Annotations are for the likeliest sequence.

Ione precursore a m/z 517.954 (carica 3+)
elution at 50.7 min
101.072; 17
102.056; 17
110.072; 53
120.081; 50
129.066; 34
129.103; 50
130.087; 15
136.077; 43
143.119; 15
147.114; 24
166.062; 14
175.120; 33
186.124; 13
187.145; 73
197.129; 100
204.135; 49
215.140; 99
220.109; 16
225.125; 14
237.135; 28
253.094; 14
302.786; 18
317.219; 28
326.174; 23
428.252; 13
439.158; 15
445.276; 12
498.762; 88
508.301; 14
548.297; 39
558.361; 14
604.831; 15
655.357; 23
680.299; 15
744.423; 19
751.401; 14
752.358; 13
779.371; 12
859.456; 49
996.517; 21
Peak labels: {"147.11": "y(1) +K", "204.14": "y(2) +G", "317.22": "y(3) +I", "445.28": "y(4) +Q", "558.36": "y(5) +L", "744.42": "y(7) +AD", "859.46": "y(8) +D", "996.52": "y(9) +H", "498.76": "y(9)++", "548.30": "y(10)++ +V", "604.83": "y(11)++ +I", "655.36": "y(12)++ +T", "129.10": "y(1)-H2O", "130.09": "y(1)-NH3", "186.12": "y(2)-H2O", "428.25": "y(4)-NH3", "225.13": "b(2)-H2O", "326.17": "b(3)-H2O", "102.06": "a(1)", "215.14": "a(2)", "237.14": "int VH", "253.09": "int HD", "439.16": "int HDAD", "101.07": "imm Q", "110.07": "imm H"}
Proposed sequence: EITIVHDADLQIGK (0.99)
Modified residues: none | Elemental formula: C68H114N18O23 | Theoretical neutral mass: 1550.8304 Da | Backbone bonds with an ion: 11 of 13 | Stretches of unproven order: E1-I2, A8-D9

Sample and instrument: Organisms in this study: Mus musculus and Rattus norvegicus. Enzymatic digestion was performed using trypsin. Ion dissociation was performed by HCD.